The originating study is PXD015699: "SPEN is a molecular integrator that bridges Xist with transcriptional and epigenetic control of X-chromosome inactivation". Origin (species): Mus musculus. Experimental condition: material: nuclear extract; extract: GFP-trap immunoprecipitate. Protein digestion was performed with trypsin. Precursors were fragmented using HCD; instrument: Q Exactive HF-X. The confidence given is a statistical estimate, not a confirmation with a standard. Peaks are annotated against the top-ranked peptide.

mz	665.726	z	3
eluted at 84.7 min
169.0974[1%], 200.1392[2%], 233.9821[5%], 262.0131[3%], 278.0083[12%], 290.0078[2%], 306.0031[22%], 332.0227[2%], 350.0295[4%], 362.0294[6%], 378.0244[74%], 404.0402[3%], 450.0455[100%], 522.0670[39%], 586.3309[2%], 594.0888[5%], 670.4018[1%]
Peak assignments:
y12^2: 670.4018
a2: 200.1392
Proposed peptides:
1. NIPAFLPNVLSLKEALQK | uncertain